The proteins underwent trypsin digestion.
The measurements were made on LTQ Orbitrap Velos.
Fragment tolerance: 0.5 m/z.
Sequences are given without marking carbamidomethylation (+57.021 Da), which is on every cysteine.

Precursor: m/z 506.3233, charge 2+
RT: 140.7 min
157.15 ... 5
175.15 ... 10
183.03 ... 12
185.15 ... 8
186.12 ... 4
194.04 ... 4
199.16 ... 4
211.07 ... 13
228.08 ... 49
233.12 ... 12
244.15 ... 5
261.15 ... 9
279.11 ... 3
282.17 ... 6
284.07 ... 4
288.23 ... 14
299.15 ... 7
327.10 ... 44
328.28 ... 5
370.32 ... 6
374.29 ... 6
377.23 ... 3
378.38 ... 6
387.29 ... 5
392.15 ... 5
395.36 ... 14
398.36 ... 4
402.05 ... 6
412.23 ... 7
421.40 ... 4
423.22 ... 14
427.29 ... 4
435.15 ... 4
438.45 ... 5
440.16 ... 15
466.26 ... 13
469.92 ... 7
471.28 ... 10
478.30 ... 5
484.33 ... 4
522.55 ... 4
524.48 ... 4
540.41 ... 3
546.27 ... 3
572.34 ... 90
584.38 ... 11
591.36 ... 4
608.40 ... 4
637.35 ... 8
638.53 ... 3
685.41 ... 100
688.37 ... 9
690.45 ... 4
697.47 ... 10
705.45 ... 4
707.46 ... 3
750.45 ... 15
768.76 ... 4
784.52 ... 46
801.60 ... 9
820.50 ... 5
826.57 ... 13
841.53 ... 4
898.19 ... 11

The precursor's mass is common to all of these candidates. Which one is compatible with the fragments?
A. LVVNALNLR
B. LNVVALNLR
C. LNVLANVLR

C, which is LNVLANVLR. Compare the matched b and y ions: 4 for A, 8 for B and 10 for C.

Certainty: 99%
Ions assigned: {"y6": 685.41, "y5": 572.34, "b2": 228.08, "y7": 784.52, "b3": 327.10, "b4": 440.16, "y2": 288.23, "b4-NH3": 423.22, "b2-NH3": 211.07, "y1": 175.15, "a3": 299.15, "a4": 412.23, "y1-H2O": 157.15, "b8-NH3": 820.50, "y3": 387.29, "y4-NH3": 484.33, "b6-NH3": 608.40, "b7-NH3": 707.46}